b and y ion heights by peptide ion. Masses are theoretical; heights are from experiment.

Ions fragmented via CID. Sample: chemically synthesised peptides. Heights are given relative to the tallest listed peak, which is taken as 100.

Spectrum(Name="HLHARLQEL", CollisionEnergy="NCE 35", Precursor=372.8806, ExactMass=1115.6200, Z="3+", Mz=np.array([132.102, 194.608, 251.150, 308.177, 329.698, 364.719, 428.749, 493.270, 502.287]), rel_int=np.array([6, 2, 3, 3, 30, 2, 23, 100, 6]), annotation=["y1+", "b3++", "b2+", "b5++", "y5++", "b6++", "b7++", "b8++", "y4+"])

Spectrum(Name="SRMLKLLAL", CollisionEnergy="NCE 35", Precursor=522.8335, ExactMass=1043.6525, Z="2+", Mz=np.array([203.139, 244.140, 316.223, 335.747, 365.226, 375.181, 401.267, 421.768, 429.307, 457.286, 479.318, 488.265, 557.402, 616.360, 670.486, 729.444, 801.527, 842.528, 913.565]), rel_int=np.array([22, 10, 7, 2, 27, 10, 10, 98, 5, 90, 2, 100, 7, 76, 10, 66, 15, 51, 10]), annotation=["y2+", "b2+", "y3+", "y6++", "b6++", "b3+", "y7++", "b7++", "y4+", "b8++", "y8++", "b4+", "y5+", "b5+", "y6+", "b6+", "y7+", "b7+", "b8+"])

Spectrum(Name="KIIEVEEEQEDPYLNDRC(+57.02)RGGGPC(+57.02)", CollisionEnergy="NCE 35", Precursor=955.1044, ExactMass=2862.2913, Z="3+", Mz=np.array([460.203, 583.381, 712.424, 761.338, 763.297, 818.851, 841.467, 883.373, 919.398, 970.509, 1011.923, 1076.445, 1098.568, 1140.966, 1190.500, 1227.610, 1255.021, 1311.563, 1342.637, 1343.132, 1368.105, 1521.669]), rel_int=np.array([4, 2, 2, 100, 2, 5, 2, 4, 4, 2, 7, 10, 2, 17, 16, 2, 14, 31, 16, 10, 12, 4]), annotation=["y8++", "b5+", "b6+", "y13++", "y7+", "y14++", "b7+", "y15++", "y8+", "b8+", "y17++", "y18++", "b9+", "y19++", "y20++", "b10+", "y21++", "y22++", "b11+", "b23++", "y23++", "y13+"])

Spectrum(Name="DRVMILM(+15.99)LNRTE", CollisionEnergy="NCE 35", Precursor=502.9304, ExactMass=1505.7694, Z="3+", Mz=np.array([148.060, 249.108, 251.626, 272.135, 308.168, 316.672, 364.710, 371.204, 390.189, 405.209, 438.228, 446.731, 494.770, 519.252, 551.791, 568.794, 615.328, 618.328, 629.842, 632.336, 680.365, 696.379, 728.412, 779.372, 875.448, 892.456]), rel_int=np.array([7, 7, 1, 1, 5, 12, 15, 7, 30, 11, 100, 25, 38, 40, 10, 7, 51, 7, 42, 86, 62, 15, 23, 19, 16, 4]), annotation=["y1+", "y2+", "b4++", "b2+", "b5++", "y5++", "b6++", "b3+", "y6++", "y3+", "b7++", "y7++", "b8++", "y4+", "b9++", "y9++", "b5+", "y10++", "b10++", "y5+", "b11++", "y11++", "b6+", "y6+", "b7+", "y7+"])

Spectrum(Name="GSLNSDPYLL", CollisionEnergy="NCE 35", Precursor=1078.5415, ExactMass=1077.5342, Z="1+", Mz=np.array([505.302, 574.247, 620.329, 707.361, 821.404, 834.363, 934.488, 947.447]), rel_int=np.array([27, 3, 2, 3, 2, 20, 5, 100]), annotation=["y4+", "b6+", "y5+", "y6+", "y7+", "b8+", "y8+", "b9+"])

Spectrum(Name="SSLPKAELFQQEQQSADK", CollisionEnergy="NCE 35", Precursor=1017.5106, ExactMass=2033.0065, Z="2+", Mz=np.array([420.209, 513.303, 531.247, 548.267, 584.340, 676.326, 713.383, 805.369, 807.910, 825.410, 826.467, 851.426, 873.936, 886.944, 930.479, 933.427, 944.458, 973.535, 973.995, 1061.486, 1101.594, 1208.554, 1229.652, 1321.638, 1358.695, 1450.681, 1486.754, 1521.718, 1614.812, 1649.813, 1701.844, 1746.866, 1772.881, 1887.908]), rel_int=np.array([6, 1, 3, 4, 4, 6, 7, 10, 1, 2, 7, 1, 100, 1, 14, 13, 9, 10, 5, 12, 6, 26, 4, 19, 5, 17, 6, 18, 5, 2, 2, 4, 2, 2]), annotation=["y4+", "b5+", "y9++", "y5+", "b6+", "y6+", "b7+", "y7+", "b14++", "y14++", "b8+", "b15++", "y15++", "b16++", "y16++", "y8+", "b17++", "b9+", "y17++", "y9+", "b10+", "y10+", "b11+", "y11+", "b12+", "y12+", "b13+", "y13+", "b14+", "y14+", "b15+", "y15+", "b16+", "b17+"])